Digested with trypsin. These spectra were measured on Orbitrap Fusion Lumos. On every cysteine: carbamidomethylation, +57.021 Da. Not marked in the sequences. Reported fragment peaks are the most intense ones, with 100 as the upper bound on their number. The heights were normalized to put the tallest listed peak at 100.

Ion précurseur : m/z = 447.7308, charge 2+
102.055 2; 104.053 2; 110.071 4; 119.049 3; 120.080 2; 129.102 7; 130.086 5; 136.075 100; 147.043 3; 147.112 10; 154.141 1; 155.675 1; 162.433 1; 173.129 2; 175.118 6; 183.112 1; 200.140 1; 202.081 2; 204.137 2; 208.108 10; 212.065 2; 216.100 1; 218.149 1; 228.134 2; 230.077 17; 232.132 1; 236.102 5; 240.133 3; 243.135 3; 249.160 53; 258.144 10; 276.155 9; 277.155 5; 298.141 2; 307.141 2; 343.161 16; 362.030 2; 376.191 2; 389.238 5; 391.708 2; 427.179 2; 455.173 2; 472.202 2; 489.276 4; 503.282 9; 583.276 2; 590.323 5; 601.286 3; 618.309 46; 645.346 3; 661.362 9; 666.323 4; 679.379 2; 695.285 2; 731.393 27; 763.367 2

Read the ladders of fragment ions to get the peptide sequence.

Charge 2+ and m/z 447.7308 put the neutral mass of the precursor at 893.447 Da.

y-ion series, C-terminus onward, starting at 19.018 (water plus a proton):
y1 147.112: +128.094 = K
y2 276.155: +129.043 = E
y3 389.238: +113.083 = L/I
y4 503.282: +114.044 = N
y5 618.309: +115.027 = D
y6 731.393: +113.084 = L/I
Last y -> MH+ (whole peptide): 163.06 = Y

The match is YIDNLEK (calculated mass 893.449 Da). These steps cannot tell L from I.

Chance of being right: 99%
Marked peaks:
  147.112 y(1)
  276.155 y(2)
  389.238 y(3)
  503.282 y(4)
  618.309 y(5)
  731.393 y(6)
  277.155 b(2)
  129.102 y(1)-H2O
  130.086 y(1)-NH3
  258.144 y(2)-H2O
  249.160 a(2)
  200.140 internal NL-CO
  202.081 internal DN-CO
  228.134 internal NL
  230.077 internal DN
  243.135 internal LE
  343.161 internal IDN
  472.202 internal DNLE
  102.055 imm(E)
  136.075 imm(Y)